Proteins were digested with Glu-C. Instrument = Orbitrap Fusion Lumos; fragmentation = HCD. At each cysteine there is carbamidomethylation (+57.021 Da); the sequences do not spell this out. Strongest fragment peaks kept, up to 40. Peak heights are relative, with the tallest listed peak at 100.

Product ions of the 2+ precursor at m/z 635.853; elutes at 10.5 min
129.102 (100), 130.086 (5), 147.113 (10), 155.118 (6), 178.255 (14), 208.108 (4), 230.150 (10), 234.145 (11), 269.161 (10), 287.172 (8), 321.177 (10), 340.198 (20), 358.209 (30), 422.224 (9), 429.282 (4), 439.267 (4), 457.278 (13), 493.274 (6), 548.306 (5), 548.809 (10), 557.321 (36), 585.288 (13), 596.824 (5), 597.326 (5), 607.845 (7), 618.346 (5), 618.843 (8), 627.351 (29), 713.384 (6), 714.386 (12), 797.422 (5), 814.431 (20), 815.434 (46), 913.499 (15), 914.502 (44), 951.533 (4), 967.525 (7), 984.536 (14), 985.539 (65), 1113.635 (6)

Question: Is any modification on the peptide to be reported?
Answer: No modifications to list.

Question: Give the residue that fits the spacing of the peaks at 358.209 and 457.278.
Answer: Observed difference: 99.069. Matching residue: valine (V). Residue mass: 99.068.

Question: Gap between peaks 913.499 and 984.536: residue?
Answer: Gap of 71.037 observed, consistent with residue mass 71.037 for alanine (A).

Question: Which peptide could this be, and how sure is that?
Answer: GTKAVTKYTSSK
Estimated probability: 0.99

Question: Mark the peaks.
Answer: 147.113: y1; 234.145: y2; 321.177: y3; 422.224: y4; 585.288: y5; 713.384: y6; 814.431: y7; 913.499: y8; 984.536: y9; 287.172: b3; 358.209: b4; 457.278: b5; 129.102: y1-H2O; 130.086: y1-NH3; 548.306: y10-NH3^2+; 269.161: b3-H2O; 340.198: b4-H2O; 439.267: b5-H2O; 429.282: a5

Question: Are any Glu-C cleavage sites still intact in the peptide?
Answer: No missed cleavages.

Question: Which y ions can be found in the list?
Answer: y1, y2, y3, y4, y5, y6, y7, y8 and y9.

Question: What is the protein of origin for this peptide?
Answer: Histone H2B type 3-B (H2BC26, Q8N257), residues 115 to 126; number of other genes with the same peptide: 12.